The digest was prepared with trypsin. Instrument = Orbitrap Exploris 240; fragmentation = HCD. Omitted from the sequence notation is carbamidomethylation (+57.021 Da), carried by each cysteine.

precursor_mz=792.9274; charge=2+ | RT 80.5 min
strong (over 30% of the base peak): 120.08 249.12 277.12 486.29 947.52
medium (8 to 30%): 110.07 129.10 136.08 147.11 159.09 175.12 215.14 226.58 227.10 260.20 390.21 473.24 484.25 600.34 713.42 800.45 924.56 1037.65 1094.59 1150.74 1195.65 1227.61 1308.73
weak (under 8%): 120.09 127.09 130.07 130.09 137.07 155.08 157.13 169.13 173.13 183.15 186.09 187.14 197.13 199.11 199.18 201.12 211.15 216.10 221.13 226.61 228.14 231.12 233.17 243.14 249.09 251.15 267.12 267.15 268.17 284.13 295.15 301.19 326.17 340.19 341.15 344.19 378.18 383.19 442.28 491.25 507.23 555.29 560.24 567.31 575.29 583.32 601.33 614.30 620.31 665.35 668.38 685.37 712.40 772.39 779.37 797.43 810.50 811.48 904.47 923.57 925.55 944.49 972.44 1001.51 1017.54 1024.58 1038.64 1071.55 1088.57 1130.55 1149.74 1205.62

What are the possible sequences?
FELTFFSLNPELK [99%]

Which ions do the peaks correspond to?
120.08 imm F | 129.10 y(1)-H2O | 130.09 y(1)-NH3 | 147.11 y(1) | 173.13 internal SL-CO | 187.14 internal LT-CO | 197.13 internal LT-H2O | 199.11 internal PE-CO | 201.12 internal SL | 215.14 internal LT | 227.10 internal PE | 228.14 internal LN | 243.14 internal EL | 249.12 a(2) | 260.20 y(2) | 267.15 internal FF-CO | 277.12 b(2) | 295.15 internal FF | 340.19 internal PEL | 341.15 internal NPE | 390.21 b(3) | 473.24 b(4)-H2O | 486.29 y(4) | 491.25 b(4) | 583.32 y(5)-NH3 | 600.34 y(5) | 620.31 b(5)-H2O | 713.42 y(6) | 800.45 y(7) | 947.52 y(8) | 1094.59 y(9) | 1195.65 y(10) | 1308.73 y(11)